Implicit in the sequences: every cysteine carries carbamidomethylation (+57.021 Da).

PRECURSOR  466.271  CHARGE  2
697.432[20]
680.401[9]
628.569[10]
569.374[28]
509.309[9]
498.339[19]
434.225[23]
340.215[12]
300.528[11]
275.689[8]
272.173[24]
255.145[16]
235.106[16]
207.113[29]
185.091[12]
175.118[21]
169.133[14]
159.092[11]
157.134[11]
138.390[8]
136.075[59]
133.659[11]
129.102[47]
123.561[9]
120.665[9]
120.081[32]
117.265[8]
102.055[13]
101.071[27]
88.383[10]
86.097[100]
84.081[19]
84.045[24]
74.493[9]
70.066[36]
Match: AYQALLPR [near certain, 99%]
PTMs: none
Formula: C43H70N12O11
Backbone bonds with an ion: 5 of 7
Protein: Sulfate adenylyltransferase (MET3, A0A1L9V2V9)
Position in protein: 243-250
Order not fixed by the main ion series: A1-Y2
Marked peaks: 86.10 Imm-L/I; 136.08 Imm-Y; 70.07 Imm-P; 207.11 a(2); 569.37 y(5); 101.07 Imm-Q; 272.17 y(2); 84.05 Imm-Q-NH3; 175.12 y(1); 697.43 y(6); 498.34 y(4); 255.15 y(2)-NH3; 235.11 b(2); 680.40 y(6)-NH3

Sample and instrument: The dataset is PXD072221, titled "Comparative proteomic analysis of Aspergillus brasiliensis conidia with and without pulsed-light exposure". Taxonomy: Aspergillus brasiliensis CBS 101740. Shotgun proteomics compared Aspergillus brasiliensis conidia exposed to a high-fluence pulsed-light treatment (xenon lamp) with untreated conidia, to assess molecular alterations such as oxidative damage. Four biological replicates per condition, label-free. The sample was digested using trypsin. Instrument used: Q Exactive HF.